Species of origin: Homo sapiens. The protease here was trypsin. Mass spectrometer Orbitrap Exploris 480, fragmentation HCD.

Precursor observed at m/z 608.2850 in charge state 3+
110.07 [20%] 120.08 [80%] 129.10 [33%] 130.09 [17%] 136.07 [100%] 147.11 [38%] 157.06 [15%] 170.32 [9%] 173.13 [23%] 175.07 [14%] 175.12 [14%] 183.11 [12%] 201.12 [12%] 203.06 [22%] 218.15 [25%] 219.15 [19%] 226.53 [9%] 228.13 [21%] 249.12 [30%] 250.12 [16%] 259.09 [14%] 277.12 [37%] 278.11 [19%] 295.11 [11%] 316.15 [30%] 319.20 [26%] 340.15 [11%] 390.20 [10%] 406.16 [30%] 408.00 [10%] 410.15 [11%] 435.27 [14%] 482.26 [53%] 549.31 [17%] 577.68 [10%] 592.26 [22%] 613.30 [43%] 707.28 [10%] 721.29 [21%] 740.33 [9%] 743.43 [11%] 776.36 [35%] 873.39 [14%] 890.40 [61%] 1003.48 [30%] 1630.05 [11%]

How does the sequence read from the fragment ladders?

The neutral mass is 1821.833 Da for the 3+ precursor at m/z 608.2850.

y ladder, starting at 19.018 for water plus a proton, read from the C-terminus:
y1 147.11: +128.09 = K
y2 218.15: +71.04 = A
y3 319.20: +101.05 = T
y4 482.26: +163.06 = Y
y5 613.30: +131.04 = M
y6 776.36: +163.06 = Y
y7 890.40: +114.04 = N
y8 1003.48: +113.08 = L/I
MH+ exceeds the last y ion by 819.36, corresponding to residues not identified by this step

Starting from a proton (1.007), the b series reads from the N-terminus:
b2 203.06: +202.05 = tentatively D + S, order unknown
b3 316.15: +113.09 = L/I
b5 592.26: +276.11 = tentatively E + F, order unknown
b6 721.29: +129.03 = E

Between the cleavages of b 721.29 and y 1003.48, by the precursor mass: 99.08 = V

From these steps alone: [202.05 Da]L[276.11 Da]EVLNYMYTAK. Mass does not tell L from I, so L stands for either.

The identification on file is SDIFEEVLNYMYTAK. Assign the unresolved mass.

202.05 = SD (calculated 202.059)
276.11 = FE (calculated 276.111)
The whole peptide comes to 1821.850 Da, against 1821.833 measured.

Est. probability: 99%
Annotated peaks:
mz,ion
120.08,imm. F
129.10,y1-H2O
130.09,y1-NH3
136.07,imm. Y
147.11,y1
175.07,a2
201.12,y2-NH3
203.06,b2
218.15,y2
228.13,int LN
249.12,int FE-CO
250.12,int NY-CO
259.09,int EE
277.12,int FE
278.11,int NY
295.11,int YM
316.15,b3
319.20,y3
390.20,int IFE
406.16,int FEE
482.26,y4
592.26,b5
613.30,y5
721.29,b6
776.36,y6
873.39,y7-NH3
890.40,y7
1003.48,y8